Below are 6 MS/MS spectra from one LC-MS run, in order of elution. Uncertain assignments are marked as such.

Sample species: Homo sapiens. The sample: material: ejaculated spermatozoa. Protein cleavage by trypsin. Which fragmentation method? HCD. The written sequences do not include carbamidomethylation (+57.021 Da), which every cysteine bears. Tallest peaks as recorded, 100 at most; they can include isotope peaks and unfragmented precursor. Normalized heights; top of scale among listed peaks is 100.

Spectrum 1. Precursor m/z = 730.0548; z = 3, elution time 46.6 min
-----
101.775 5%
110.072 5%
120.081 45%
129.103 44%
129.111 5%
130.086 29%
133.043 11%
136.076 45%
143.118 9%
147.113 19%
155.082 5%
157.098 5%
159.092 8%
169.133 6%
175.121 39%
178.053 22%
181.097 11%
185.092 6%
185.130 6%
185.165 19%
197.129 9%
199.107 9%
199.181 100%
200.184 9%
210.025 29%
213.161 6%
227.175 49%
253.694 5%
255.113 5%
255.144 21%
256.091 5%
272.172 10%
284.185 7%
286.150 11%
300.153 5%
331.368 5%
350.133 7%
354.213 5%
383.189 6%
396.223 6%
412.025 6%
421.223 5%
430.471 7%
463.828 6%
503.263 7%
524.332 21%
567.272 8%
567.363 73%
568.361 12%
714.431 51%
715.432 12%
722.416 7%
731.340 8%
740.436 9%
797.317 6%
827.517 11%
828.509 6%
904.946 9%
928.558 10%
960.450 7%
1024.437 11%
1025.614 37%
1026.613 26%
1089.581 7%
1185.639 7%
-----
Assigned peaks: 175.121 -> y(1) +R | 272.172 -> y(2) +P | 567.363 -> y(5) +PVV | 284.185 -> y(5)++ | 714.431 -> y(6) +F | 827.517 -> y(7) +I | 928.558 -> y(8) +T | 1025.614 -> y(9) +P | 1185.639 -> y(10) +C | 227.175 -> b(2) +LL | 255.144 -> y(2)-NH3 | 354.213 -> y(3)-NH3 | 740.436 -> y(13)-H2O++ | 199.181 -> a(2) | 169.133 -> internal-PV-CO | 181.097 -> internal-PT-H2O | 185.130 -> internal-AL | 197.129 -> internal-PV | 199.107 -> internal-PT | 120.081 -> immonium F | 133.043 -> immonium C(cam) | 200.184 -> a(2) 13C | 715.432 -> y(6) 13C | 1026.613 -> y(9) 13C
Candidates: {"LLSDDM(+15.99)KALCPTIFPVVPR": "very high, 99%"}

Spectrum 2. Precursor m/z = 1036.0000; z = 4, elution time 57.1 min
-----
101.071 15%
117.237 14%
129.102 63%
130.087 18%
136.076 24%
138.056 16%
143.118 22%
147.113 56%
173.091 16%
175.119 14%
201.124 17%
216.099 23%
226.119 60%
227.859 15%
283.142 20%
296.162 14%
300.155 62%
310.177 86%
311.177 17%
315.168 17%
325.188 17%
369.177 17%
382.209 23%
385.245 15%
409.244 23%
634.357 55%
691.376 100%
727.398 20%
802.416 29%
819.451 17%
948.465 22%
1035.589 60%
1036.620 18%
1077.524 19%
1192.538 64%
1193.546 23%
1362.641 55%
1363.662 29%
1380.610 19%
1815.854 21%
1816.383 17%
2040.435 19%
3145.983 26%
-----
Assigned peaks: 147.113 -> y(1) +K | 310.177 -> y(2) +Y | 409.244 -> y(3) +V | 634.357 -> y(5) +PQ | 691.376 -> y(6) +G | 819.451 -> y(7) +Q | 948.465 -> y(8) +E | 1077.524 -> y(9) +E | 1192.538 -> y(10) +D | 1362.641 -> y(12) +GI | 300.155 -> b(3) +IAD | 727.398 -> b(7) | 129.102 -> y(1)-H2O | 130.087 -> y(1)-NH3 | 802.416 -> y(7)-NH3 | 201.124 -> internal-IS | 216.099 -> internal-SQ | 226.119 -> internal-PQ | 283.142 -> internal-QGP | 315.168 -> internal-SQV | 325.188 -> internal-PQV | 382.209 -> internal-GPQV | 101.071 -> immonium Q | 136.076 -> immonium Y | 311.177 -> y(2) 13C | 1193.546 -> y(10) 13C
Candidates: {"IADISQVYTQN(+0.98)AEMRPLGCCMILIGIDEEQGPQVYK": "low, 45%", "IADISQVYTQ(+0.98)NAEMRPLGCCMILIGIDEEQGPQVYK": "very low, 35%", "IADISQVYTQNAEMRPLGCCMILIGIDEEQGPQVYK via the M+1 peak": "very low, 5%"}

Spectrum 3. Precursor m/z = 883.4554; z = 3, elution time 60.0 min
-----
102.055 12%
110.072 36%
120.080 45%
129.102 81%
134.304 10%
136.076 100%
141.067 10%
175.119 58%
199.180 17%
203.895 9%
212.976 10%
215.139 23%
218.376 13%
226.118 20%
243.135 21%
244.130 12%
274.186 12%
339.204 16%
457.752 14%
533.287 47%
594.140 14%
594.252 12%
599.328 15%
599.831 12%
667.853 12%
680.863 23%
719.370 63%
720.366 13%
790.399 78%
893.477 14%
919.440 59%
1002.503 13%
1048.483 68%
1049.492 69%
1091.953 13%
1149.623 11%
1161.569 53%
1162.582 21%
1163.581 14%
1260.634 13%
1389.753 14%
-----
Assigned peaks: 175.119 -> y(1) +R | 274.186 -> y(2) +V | 533.287 -> y(4) +CV | 719.370 -> y(5) +W | 790.399 -> y(6) +A | 919.440 -> y(7) +E | 1048.483 -> y(8) +E | 1161.569 -> y(9) +L | 1260.634 -> y(10) +V | 244.130 -> b(2) +DK | 599.328 -> b(5) +LLE | 226.118 -> b(2)-H2O | 339.204 -> b(3)-H2O | 215.139 -> internal-LE-CO | 243.135 -> internal-LE | 102.055 -> immonium E | 110.072 -> immonium H | 136.076 -> immonium Y | 1049.492 -> y(8) 13C | 1162.582 -> y(9) 13C | 1163.581 -> y(9) 13C2
Candidates: {"DKLLELHVNYYVLEEAWCVVR": "very high, 99%"}

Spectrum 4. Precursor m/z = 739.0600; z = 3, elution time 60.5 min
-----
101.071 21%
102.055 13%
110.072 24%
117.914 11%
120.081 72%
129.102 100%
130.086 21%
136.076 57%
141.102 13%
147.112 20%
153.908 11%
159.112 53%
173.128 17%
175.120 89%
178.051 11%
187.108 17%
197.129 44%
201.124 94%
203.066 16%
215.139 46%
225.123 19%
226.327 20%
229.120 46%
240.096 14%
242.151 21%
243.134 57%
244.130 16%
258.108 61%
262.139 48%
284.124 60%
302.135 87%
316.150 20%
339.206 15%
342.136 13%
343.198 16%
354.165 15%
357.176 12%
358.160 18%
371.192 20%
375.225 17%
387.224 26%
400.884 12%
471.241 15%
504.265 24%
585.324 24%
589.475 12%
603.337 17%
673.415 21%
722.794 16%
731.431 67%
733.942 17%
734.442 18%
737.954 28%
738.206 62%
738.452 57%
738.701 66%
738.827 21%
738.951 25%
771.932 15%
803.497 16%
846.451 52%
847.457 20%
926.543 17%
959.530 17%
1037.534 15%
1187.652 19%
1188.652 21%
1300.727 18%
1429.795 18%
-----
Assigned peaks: 147.112 -> y(1) +K | 262.139 -> y(2) +D | 375.225 -> y(3) +I | 504.265 -> y(4) +E | 603.337 -> y(5) +V | 731.431 -> y(6) +K | 846.451 -> y(7) +D | 959.530 -> y(8) +I | 1187.652 -> y(10) +DL | 1300.727 -> y(11) +L | 1429.795 -> y(12) +E | 771.932 -> y(13)++ +L | 187.108 -> b(2) +VS | 302.135 -> b(3) +D | 129.102 -> y(1)-H2O | 130.086 -> y(1)-NH3 | 244.130 -> y(2)-H2O | 585.324 -> y(5)-H2O | 284.124 -> b(3)-H2O | 159.112 -> a(2) | 316.150 -> internal-SDI | 343.198 -> internal-DKV | 358.160 -> internal-DIQ(+0.98) | 102.055 -> immonium E | 847.457 -> y(7) 13C | 1188.652 -> y(10) 13C
Candidates: {"VSDIQ(+0.98)ELELDLIDKVEIDK": "low, 60%", "VSDIQELELDLIDKVEIDK via the M+1 peak": "very low, 35%"}

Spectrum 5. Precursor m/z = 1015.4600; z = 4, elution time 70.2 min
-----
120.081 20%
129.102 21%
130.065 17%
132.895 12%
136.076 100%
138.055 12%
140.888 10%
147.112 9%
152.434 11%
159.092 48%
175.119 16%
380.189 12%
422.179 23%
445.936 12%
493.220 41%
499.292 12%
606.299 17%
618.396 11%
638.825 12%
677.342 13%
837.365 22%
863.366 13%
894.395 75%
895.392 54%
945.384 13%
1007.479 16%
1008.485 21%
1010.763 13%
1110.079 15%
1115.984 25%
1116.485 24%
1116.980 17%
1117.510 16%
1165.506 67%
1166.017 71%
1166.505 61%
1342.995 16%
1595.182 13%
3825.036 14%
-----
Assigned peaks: 175.119 -> y(1) +R | 422.179 -> y(3) +SC | 493.220 -> y(4) +A | 606.299 -> y(5) +I | 677.342 -> y(6) +A | 837.365 -> y(7) +C | 894.395 -> y(8) +G | 1007.479 -> y(9) +I | 863.366 -> b(15)++ | 1115.984 -> b(19)++ | 1165.506 -> b(20)++ +V | 136.076 -> immonium Y | 159.092 -> immonium W | 895.392 -> y(8) 13C | 1008.485 -> y(9) 13C | 1116.485 -> b(19)++ 13C | 1116.980 -> b(19)++ 13C2 | 1166.017 -> b(20)++ 13C
Candidates: {"HGEWTTTDDDITTDHYTQIVWATSYLIGCAIASCR via the M+1 peak": "high, 90%"}

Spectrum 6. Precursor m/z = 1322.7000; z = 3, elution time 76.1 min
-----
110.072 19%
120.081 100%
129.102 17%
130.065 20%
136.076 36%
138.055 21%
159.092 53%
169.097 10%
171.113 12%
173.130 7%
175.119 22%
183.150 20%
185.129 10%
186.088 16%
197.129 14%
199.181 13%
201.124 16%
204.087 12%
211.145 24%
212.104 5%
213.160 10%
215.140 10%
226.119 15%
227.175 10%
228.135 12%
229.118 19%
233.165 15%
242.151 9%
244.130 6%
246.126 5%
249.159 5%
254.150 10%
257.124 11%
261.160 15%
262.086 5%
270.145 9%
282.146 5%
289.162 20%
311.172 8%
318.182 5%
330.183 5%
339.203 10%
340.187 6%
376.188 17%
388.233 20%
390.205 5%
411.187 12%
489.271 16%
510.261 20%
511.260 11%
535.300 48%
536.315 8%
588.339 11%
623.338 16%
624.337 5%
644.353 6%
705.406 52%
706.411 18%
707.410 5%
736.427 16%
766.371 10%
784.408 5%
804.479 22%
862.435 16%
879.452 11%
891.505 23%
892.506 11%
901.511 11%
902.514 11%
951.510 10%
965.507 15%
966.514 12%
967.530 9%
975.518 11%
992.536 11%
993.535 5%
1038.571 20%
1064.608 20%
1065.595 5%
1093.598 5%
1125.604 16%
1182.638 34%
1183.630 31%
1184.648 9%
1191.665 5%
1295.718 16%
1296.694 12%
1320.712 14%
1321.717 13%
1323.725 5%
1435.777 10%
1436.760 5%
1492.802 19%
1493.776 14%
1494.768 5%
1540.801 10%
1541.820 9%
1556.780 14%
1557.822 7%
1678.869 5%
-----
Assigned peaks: 175.119 -> y(1) +R | 289.162 -> y(2) +N | 388.233 -> y(3) +V | 535.300 -> y(4) +F | 705.406 -> y(6) +GL | 804.479 -> y(7) +V | 891.505 -> y(8) +S | 1038.571 -> y(9) +F | 1125.604 -> y(10) +S | 1182.638 -> y(11) +G | 1295.718 -> y(12) +I | 1556.780 -> y(15) +GGM(+15.99) | 186.088 -> b(2) +AN | 257.124 -> b(3) +A | 766.371 -> b(8) | 879.452 -> b(9) +L | 992.536 -> b(10) +L | 1093.598 -> b(11) +T | 1320.712 -> b(13) +NL | 1435.777 -> y(14)-CH4SO | 862.435 -> b(9)-NH3 | 975.518 -> b(10)-NH3 | 1065.595 -> a(11) | 169.097 -> internal-AP | 171.113 -> internal-VA | 173.130 -> internal-SL-CO | 185.129 -> internal-AI | 197.129 -> internal-LT-H2O | 199.181 -> internal-LL-CO | 201.124 -> internal-SL | 213.160 -> internal-VL | 215.140 -> internal-LT | 226.119 -> internal-SVG-H2O | 227.175 -> internal-LL | 228.135 -> internal-NL | 229.118 -> internal-EV | 233.165 -> internal-IF-CO | 244.130 -> internal-SVG | 261.160 -> internal-IF | 262.086 -> internal-GGM(+15.99) | 282.146 -> internal-PPS | 318.182 -> internal-GLF | 411.187 -> internal-PPSE | 623.338 -> internal-PPSEVL | 120.081 -> immonium F | 159.092 -> immonium W | 624.337 -> internal-PPSEVL 13C | 706.411 -> y(6) 13C | 707.410 -> y(6) 13C2 | 892.506 -> y(8) 13C | 993.535 -> b(10) 13C | 1321.717 -> b(13) 13C
Candidates: {"ANAPPSEVLLTNLWSLSVAIFSVGGM(+15.99)IGSFSVGLFVNR": "very high, 99%"}